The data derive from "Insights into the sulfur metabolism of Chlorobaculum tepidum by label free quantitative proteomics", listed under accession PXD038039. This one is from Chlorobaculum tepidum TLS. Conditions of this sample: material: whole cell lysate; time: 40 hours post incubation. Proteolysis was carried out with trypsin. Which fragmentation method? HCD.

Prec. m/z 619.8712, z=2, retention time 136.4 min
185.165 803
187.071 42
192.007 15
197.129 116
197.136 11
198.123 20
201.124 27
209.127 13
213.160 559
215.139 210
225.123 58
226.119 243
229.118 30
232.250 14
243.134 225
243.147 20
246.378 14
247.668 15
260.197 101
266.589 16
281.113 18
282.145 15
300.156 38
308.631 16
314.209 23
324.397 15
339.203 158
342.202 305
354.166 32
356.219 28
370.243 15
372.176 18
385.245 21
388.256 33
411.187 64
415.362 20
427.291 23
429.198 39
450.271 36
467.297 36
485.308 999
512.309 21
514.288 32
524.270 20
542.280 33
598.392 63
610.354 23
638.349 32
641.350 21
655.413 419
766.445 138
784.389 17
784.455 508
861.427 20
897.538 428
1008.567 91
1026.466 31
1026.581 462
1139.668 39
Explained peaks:
260.197 → y2
388.256 → y3
485.308 → y4
598.392 → y5
655.413 → y6
784.455 → y7
897.538 → y8
1026.581 → y9
1139.668 → y10
213.160 → b2
342.202 → b3
641.350 → b6
370.243 → y3-18
467.297 → y4-18
766.445 → y7-18
1008.567 → y9-18
185.165 → a2
314.209 → a3
187.071 → int(EG)
198.123 → int(PQ-28)
215.139 → int(LE-28)
225.123 → int(LE-18)
226.119 → int(PQ)
243.134 → int(LE)
282.145 → int(IEG-18)
300.156 → int(IEG)
339.203 → int(LPQ)
354.166 → int(EIE-18)
356.219 → int(LEI)
372.176 → int(EIE)
429.198 → int(EIEG)
Peptide: VLEIEGLPQLK
Confidence: very high
Formula: C57H99N13O17
Theoretical neutral mass: 1237.7282 Da
Share of listed intensity explained: 89%
Cleavages seen: 9 of 10
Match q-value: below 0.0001
Protein match: Aconitate hydratase B (acn, Q8KEY9)
Protein positions: 569-579
Neutral mass: 1237.728 Da
Residues whose order the peaks leave open: L10-K11